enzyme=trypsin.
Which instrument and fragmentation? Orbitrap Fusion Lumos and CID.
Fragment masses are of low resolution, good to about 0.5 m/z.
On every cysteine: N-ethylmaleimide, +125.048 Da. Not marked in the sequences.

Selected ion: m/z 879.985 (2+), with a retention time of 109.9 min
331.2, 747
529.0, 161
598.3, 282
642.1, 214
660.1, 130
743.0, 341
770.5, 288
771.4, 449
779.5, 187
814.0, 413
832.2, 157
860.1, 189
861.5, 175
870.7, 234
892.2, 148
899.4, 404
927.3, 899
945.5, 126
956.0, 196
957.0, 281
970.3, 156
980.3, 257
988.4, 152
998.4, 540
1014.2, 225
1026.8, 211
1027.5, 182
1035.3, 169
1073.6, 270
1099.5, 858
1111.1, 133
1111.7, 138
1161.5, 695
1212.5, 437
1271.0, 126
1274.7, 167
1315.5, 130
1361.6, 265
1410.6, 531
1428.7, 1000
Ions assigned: 331.2 y3; 598.3 b6; 860.1 b8; 870.7 precursor-H2O++; 899.4 y9; 1014.2 y10; 1161.5 y11; 1274.7 y12; 1315.5 b13; 1361.6 y13; 1410.6 b14-H2O; 1428.7 b14
Likeliest peptide: GQVLSIFDPASVTIPSK (very high, 99%)
Modifications: none
Calculated mass: 1757.9564 Da
Backbone bonds with an ion: 7 of 16
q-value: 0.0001
Residues whose order the peaks leave open: G1-L4, P9-T13, P15-K17